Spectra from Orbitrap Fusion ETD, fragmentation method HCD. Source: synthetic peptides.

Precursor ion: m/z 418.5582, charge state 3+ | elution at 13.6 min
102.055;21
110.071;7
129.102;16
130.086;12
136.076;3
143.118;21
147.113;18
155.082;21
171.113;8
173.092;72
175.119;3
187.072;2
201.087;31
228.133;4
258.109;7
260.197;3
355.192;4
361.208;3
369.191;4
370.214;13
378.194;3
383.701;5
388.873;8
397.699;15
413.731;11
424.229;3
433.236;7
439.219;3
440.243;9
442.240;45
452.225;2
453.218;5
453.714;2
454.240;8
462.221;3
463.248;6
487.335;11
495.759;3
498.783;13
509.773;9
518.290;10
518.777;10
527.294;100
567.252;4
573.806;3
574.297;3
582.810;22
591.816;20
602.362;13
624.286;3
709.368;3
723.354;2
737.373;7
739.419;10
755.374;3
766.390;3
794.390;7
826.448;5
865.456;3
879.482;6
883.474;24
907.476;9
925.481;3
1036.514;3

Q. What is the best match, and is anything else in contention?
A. AEGLGSHDRAIK
Reliability: firm, 99%
Could also be: n/a

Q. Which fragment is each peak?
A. [(102.055, "imm. E"), (110.071, "imm. H"), (129.102, "y1-H2O"), (130.086, "y1-NH3"), (143.118, "GL-CO internal"), (147.113, "y1"), (171.113, "GL internal"), (173.092, "a2"), (187.072, "EG internal"), (201.087, "b2"), (228.133, "GLG internal"), (258.109, "b3"), (260.197, "y2"), (361.208, "y6-H2O++"), (370.214, "y6++"), (413.731, "y7++"), (433.236, "y8-H2O++"), (442.240, "y8++"), (453.218, "b9-H2O++"), (453.714, "b9-H2O++ 13C"), (462.221, "b9++"), (487.335, "y4"), (498.783, "y9++"), (518.290, "y10-H2O++"), (518.777, "y10-NH3++"), (527.294, "y10++"), (582.810, "y11-H2O++"), (591.816, "y11++"), (602.362, "y5"), (739.419, "y6"), (826.448, "y7"), (865.456, "y8-H2O"), (883.474, "y8")]

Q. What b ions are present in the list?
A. b2, b3 and b9.

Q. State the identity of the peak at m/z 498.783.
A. m/z 498.783 is identified as y9++, representing the last 9 residues (LGSHDRAIK), charge 2+.

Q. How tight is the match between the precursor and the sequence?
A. By calculation the m/z is 418.5581, which means an error of +0.3 ppm.

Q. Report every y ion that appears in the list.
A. y1, y2, y4, y5, y6, y7, y8, y9, y10 and y11.